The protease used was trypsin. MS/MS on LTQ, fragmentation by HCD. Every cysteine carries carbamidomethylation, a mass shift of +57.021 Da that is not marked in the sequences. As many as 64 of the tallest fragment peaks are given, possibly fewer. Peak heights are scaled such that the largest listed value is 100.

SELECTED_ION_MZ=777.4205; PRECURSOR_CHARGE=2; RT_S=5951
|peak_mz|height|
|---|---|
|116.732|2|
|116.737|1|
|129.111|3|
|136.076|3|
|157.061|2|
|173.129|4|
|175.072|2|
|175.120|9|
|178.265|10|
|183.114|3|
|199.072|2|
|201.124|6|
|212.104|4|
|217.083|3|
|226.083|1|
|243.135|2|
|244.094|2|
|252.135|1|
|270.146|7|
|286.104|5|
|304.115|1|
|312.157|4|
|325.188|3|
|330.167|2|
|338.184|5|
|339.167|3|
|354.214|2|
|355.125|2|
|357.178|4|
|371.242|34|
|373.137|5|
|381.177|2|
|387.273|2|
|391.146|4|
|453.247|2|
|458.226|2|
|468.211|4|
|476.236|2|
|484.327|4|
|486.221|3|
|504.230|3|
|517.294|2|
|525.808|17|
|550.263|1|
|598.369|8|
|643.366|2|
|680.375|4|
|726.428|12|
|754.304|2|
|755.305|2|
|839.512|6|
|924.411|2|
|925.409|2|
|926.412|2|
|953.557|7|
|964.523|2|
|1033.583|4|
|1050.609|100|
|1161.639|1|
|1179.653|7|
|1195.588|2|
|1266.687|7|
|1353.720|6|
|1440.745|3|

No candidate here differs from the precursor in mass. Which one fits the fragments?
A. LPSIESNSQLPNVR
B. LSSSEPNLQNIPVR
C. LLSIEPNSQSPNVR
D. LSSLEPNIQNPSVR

LSSSEPNLQNIPVR, option B. b and y ion matches: 4 for A, 15 for B, 2 for C and 5 for D.

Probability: 99%
Peak labels:
1050.609 y9
371.242 y3
525.808 y9^2
726.428 y6
175.120 y1
598.369 y5
1179.653 y10
1266.687 y11
953.557 y8
270.146 b3-H2O
201.124 b2
1353.720 y12
839.512 y7
286.104 SSE-H2O internal
212.104 PN internal
173.129 a2
391.146 SSSE internal
680.375 PNLQNI internal
484.327 y4
1033.583 y9-NH3
357.178 b4-H2O
486.221 b5-H2O
325.188 PNL internal
504.230 b5
217.083 SE internal
183.114 b2-H2O
1440.745 y13
453.247 PNLQ internal
175.072 SS internal
199.072 SE-H2O internal
157.061 SS-H2O internal
354.214 y3-NH3
476.236 a5
517.294 y9-NH3^2
1161.639 y10-H2O
304.115 SSE internal